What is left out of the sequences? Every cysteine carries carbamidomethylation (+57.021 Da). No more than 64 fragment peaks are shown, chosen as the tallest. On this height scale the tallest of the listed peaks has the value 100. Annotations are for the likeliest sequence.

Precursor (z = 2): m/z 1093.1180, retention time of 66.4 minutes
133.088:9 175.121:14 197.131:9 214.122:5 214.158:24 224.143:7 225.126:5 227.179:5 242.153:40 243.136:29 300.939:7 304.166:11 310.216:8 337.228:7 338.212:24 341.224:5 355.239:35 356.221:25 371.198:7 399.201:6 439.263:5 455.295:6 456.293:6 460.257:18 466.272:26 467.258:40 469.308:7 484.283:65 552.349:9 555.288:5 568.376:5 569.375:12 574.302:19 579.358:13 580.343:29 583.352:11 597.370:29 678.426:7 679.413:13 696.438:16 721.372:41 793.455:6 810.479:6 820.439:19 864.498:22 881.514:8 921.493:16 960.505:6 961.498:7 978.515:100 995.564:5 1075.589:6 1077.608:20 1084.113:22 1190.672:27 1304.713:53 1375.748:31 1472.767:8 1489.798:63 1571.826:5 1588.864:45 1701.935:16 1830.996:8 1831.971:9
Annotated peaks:
m/z 175.121: y1
m/z 304.166: y2
m/z 460.257: y4
m/z 574.302: y5
m/z 721.372: y6
m/z 820.439: y7
m/z 921.493: y8
m/z 978.515: y9
m/z 1190.672: y11
m/z 1304.713: y12
m/z 1375.748: y13
m/z 1489.798: y14
m/z 1588.864: y15
m/z 1830.996: y17
m/z 242.153: b2
m/z 355.239: b3
m/z 484.283: b4
m/z 597.370: b5
m/z 696.438: b6
m/z 810.479: b7
m/z 881.514: b8
m/z 995.564: b9
m/z 960.505: y9-H2O
m/z 1472.767: y14-NH3
m/z 1571.826: y15-NH3
m/z 224.143: b2-H2O
m/z 225.126: b2-NH3
m/z 337.228: b3-H2O
m/z 338.212: b3-NH3
m/z 466.272: b4-H2O
m/z 467.258: b4-NH3
m/z 579.358: b5-H2O
m/z 580.343: b5-NH3
m/z 678.426: b6-H2O
m/z 679.413: b6-NH3
m/z 793.455: b7-NH3
m/z 864.498: b8-NH3
m/z 1077.608: b10-NH3
m/z 214.158: a2
m/z 569.375: a5
m/z 1084.113: parent-H2O^2
m/z 214.122: VN internal
m/z 227.179: LL internal
m/z 243.136: LE internal
m/z 356.221: LLE internal
m/z 399.201: VNAN internal
m/z 455.295: LEIV internal
m/z 469.308: LLEI internal
First choice: QLLEIVNANVIGTVFNGVER 99%
Modifications: none; Calculated monoisotopic mass: 2184.1903 Da; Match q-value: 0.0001; Protein: Tyrosine-protein kinase CpsD (CKN69_01920, A0A2R7ZYZ3); Taxon: Carnobacterium divergens; Precursor neutral mass: 2184.221 Da

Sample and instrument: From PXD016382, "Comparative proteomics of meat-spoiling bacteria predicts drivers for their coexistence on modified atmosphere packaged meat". Recorded for this sample: material: bacterial cells; medium: meat simulation medium; time: exponential growth phase. The proteins underwent trypsin digestion. Mass spectrometer Q Exactive HF-X, fragmentation HCD.